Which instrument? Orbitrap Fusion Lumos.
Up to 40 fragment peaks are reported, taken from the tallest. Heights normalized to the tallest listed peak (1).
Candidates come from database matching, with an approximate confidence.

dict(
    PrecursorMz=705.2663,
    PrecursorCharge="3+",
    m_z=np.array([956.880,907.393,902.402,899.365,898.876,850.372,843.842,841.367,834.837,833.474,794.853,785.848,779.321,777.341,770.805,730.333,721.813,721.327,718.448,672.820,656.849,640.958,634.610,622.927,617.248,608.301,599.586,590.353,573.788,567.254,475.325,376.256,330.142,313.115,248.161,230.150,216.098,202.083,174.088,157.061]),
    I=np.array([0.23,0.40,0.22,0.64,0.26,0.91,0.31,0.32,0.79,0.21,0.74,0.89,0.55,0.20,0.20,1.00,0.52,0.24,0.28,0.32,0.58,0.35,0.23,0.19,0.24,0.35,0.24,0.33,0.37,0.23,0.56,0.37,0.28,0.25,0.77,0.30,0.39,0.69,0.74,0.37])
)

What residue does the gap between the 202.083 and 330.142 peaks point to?
Difference 128.059, in line with glutamine (Q) (residue mass 128.059).

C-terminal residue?
The residue is lysine (K).

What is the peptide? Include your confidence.
NSQEDS[+79.9663]EDS[+79.9663]EDKDVKTK (prob. 0.99)

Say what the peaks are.
y2 at 248.16 | y3 at 376.26 | y4 at 475.33 | y5 at 590.35 | y6 at 718.45 | y7 at 833.47 | b2 at 202.08 | b3 at 330.14 | y2-H2O at 230.15 | y10-H3PO4++ at 573.79 | y12-H3PO4++ at 721.81 | y13-H3PO4++ at 779.32 | y14-H3PO4++ at 843.84 | b3-NH3 at 313.12 | a2 at 174.09 | internal-SQ at 216.10